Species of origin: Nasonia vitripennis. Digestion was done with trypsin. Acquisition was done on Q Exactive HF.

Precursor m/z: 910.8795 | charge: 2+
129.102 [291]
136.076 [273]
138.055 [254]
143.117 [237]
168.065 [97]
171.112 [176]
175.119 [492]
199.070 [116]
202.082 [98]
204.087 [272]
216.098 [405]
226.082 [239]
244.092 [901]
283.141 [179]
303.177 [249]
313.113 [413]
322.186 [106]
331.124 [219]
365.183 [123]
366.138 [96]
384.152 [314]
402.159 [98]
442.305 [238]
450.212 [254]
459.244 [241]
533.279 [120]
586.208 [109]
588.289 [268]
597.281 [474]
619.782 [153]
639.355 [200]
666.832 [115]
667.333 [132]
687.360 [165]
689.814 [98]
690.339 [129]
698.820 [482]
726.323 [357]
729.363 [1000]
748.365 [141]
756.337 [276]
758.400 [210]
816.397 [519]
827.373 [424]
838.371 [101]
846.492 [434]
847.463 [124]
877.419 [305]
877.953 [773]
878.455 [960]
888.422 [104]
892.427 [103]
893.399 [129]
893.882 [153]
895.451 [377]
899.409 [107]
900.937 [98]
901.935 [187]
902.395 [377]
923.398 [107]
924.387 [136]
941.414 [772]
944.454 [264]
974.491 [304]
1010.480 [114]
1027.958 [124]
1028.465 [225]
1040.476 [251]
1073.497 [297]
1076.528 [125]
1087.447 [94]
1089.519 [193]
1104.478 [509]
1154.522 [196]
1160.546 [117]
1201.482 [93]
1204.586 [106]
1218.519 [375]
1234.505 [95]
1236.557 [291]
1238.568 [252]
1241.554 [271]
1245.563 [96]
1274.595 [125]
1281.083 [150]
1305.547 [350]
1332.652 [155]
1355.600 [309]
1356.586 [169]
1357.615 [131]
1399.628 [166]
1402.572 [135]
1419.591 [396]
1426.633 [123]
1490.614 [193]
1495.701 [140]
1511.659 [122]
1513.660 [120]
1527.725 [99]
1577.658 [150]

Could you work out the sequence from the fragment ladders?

The uncharged mass of the precursor at m/z 910.8795 (2+) is 1819.744 Da.

y ladder, read from the C-terminal end, beginning with water plus a proton (19.018):
y1 175.119: +156.101 = R
y2 303.177: +128.058 = Q
y3 450.212: +147.035 = M(+15.99)
y4 597.281: +147.069 = F
y5 726.323: +129.042 = E
y6 827.373: +101.050 = T
y7 941.414: +114.041 = N
y8 1104.478: +163.064 = Y
y9 1218.519: +114.041 = N
y10 1305.547: +87.028 = S
y11 1419.591: +114.044 = N
y12 1490.614: +71.023 = A
y13 1577.658: +87.044 = S
Final y -> MH+: 243.09 = a gap that may be D + Q, or E + N, or G + W (this step gives no order)

The b ladder begins at 1.007 (a proton) and is read from the N-terminus:
b2 244.092: +243.085 = a gap that may be D + Q, or E + N, or G + W (this step gives no order)
b3 331.124: +87.032 = S
b4 402.159: +71.035 = A

These steps get as far as <243.085>SANSNYNTEFM(ox)QR, leaving the gaps open.

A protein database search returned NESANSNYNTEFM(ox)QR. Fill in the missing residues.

- NE: calculated 243.086, observed 243.085
Whole peptide: calculated 1819.743 Da, measured 1819.744.

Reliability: near certain
Assigned peaks: 175.119 [y1], 303.177 [y2], 450.212 [y3], 597.281 [y4], 726.323 [y5], 827.373 [y6], 941.414 [y7], 1104.478 [y8], 1218.519 [y9], 1305.547 [y10], 1419.591 [y11], 1490.614 [y12], 1577.658 [y13], 244.092 [b2], 331.124 [b3], 402.159 [b4], 533.279 [y4-CH4SO], 877.419 [y7-CH4SO], 923.398 [y7-H2O], 924.387 [y7-NH3], 1040.476 [y8-CH4SO], 1087.447 [y8-NH3], 1154.522 [y9-CH4SO], 1201.482 [y9-NH3], 1241.554 [y10-CH4SO], 1355.600 [y11-CH4SO], 1402.572 [y11-NH3], 1426.633 [y12-CH4SO], 1513.660 [y13-CH4SO], 226.082 [b2-H2O], 313.113 [b3-H2O], 384.152 [b4-H2O], 586.208 [b6-NH3], 216.098 [a2], 136.076 [imm. Y]